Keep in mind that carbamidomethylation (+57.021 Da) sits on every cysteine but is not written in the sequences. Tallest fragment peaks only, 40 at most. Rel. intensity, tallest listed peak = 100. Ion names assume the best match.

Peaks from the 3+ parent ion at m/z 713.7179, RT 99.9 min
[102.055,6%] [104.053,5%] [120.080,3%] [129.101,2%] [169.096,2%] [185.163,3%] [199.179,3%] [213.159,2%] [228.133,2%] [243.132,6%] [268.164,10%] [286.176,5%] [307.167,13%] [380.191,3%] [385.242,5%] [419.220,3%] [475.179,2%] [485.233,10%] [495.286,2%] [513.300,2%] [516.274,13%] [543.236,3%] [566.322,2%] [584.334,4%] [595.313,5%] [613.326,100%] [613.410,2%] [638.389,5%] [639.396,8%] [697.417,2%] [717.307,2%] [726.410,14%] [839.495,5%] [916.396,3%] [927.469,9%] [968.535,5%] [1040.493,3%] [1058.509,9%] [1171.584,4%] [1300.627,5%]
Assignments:
m/z 613.326: y6
m/z 726.410: y7
m/z 307.167: y6++
m/z 516.274: y5
m/z 268.164: b3-H2O
m/z 1058.509: b10
m/z 927.469: b9
m/z 243.132: LE internal
m/z 102.055: imm(E)
m/z 104.053: imm(M)
m/z 595.313: y6-H2O
m/z 1300.627: b12
m/z 968.535: y9
m/z 286.176: b3
m/z 839.495: y8
m/z 385.242: b4
m/z 584.334: b6
m/z 1171.584: b11
m/z 185.163: LV-CO internal
m/z 419.220: y4
m/z 380.191: PPGQ internal
m/z 1040.493: b10-H2O
m/z 513.300: b5
m/z 213.159: LV internal
m/z 228.133: VQ internal
m/z 475.179: LDDM internal
m/z 129.101: y1-H2O
m/z 566.322: b6-H2O
m/z 697.417: b7
m/z 495.286: b5-H2O
Call: ATLVQALDDMLEILPPGQSK (prob. 99%)
Modified residues: none | Monoisotopic mass: 2138.1293 Da | Matched intensity: 86% | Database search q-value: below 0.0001

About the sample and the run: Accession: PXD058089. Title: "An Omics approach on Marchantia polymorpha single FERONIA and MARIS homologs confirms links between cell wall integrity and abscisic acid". Species: Marchantia polymorpha. Peptides were produced with trypsin as the protease. The fragmentation method was HCD, and the measurements were made on Q Exactive Plus.